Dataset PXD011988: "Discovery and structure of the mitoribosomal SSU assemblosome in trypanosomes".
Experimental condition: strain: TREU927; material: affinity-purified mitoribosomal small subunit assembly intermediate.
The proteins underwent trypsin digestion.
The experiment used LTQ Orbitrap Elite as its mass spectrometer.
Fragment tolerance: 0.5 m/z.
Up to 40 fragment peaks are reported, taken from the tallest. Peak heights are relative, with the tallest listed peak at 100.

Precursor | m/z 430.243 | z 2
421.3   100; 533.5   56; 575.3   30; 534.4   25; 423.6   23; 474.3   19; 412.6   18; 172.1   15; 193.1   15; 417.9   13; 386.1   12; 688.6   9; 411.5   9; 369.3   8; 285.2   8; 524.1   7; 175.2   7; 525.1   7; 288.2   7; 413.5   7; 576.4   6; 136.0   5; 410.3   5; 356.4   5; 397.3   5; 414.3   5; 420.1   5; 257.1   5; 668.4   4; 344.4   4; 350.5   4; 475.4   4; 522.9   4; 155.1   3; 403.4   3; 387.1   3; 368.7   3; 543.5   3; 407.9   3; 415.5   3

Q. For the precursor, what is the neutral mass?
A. Using (m/z − 1.00728) × 2, the mass is 858.471 Da.

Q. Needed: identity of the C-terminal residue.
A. That is arginine (R).

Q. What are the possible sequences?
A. GNLTWLR
ID confidence: secure, 99%
Other possibilities: none in contention

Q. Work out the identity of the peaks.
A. precursor-H2O 2+ 421.3, y4 575.3, y3 474.3, b2 172.1, b4 386.1, y5 688.6, b4-NH3 369.3, b3 285.2, y1 175.2, y4 isotope 576.4, a3 257.1, b6-NH3 668.4, y3 isotope 475.4, b2-NH3 155.1, b4 isotope 387.1

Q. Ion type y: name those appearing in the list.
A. y1, y3, y4 and y5.

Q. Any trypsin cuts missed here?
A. Count: 0.

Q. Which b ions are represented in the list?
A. b2, b3 and b4.